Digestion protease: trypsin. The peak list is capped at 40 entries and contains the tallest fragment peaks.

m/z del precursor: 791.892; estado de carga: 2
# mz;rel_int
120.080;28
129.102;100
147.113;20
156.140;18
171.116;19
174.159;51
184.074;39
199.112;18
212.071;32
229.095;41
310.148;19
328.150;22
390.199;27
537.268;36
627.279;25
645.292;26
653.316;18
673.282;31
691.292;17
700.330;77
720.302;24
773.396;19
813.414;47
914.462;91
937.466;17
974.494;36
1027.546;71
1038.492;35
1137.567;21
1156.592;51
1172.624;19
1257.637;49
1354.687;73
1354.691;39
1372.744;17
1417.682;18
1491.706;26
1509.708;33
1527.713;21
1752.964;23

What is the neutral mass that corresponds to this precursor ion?
Neutral mass: 1581.769 Da; formula: (m/z − 1.00728) × 2.

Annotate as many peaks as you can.
147.113 = y1 +K | 390.199 = y4 +GGE | 537.268 = y5 +F | 700.330 = y6 +Y | 813.414 = y7 +I | 914.462 = y8 +T | 1027.546 = y9 +L | 1156.592 = y10 +E | 1257.637 = y11 +T | 1354.691 = y12 +P | 229.095 = b2 +NN | 129.102 = y1-H2O | 328.150 = int. PTE | 120.080 = imm F

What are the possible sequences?
1. NNPTELTIYFGGEK (confidence 99%)

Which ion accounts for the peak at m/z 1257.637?
That's y11 at m/z 1257.637, in other words the last 11 residues (TELTIYFGGEK), charge 1+.